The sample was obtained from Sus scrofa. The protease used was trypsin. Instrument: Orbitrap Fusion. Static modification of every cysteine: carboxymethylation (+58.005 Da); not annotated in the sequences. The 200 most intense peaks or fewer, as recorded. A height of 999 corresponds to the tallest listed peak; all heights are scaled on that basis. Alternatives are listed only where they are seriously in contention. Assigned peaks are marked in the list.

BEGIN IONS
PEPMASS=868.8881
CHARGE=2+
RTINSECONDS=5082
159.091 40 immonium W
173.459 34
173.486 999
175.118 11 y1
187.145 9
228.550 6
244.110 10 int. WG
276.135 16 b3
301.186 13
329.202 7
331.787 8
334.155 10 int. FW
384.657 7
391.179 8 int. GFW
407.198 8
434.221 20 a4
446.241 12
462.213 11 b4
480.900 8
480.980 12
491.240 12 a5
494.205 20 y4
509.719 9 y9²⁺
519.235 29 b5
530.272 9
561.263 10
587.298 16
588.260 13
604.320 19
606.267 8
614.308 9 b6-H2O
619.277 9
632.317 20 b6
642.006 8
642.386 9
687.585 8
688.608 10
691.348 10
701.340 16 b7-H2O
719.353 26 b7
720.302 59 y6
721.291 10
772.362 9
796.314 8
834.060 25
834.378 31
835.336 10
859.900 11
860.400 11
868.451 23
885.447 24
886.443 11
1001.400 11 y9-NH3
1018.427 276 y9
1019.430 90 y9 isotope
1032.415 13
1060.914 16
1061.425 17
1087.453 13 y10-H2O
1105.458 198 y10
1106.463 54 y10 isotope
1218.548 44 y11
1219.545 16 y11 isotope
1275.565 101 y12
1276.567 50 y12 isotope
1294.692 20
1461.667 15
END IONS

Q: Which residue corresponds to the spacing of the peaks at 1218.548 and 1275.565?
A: Observed 57.017, residue mass 57.021, matched to glycine (G).

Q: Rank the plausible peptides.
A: AGFWGLSPSNPEGCTR
Posterior probability: 99%

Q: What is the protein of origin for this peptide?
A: Laminin subunit alpha-5 (A0A480YRQ6), residues 757 to 772; it is shared, with other genes numbering 17.

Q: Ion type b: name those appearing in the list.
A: b3, b4, b5, b6 and b7.

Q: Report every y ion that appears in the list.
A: y1, y4, y6, y9, y10, y11 and y12.

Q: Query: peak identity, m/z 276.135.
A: That peak, m/z 276.135, is b3: the first 3 residues (AGF), charge 1+.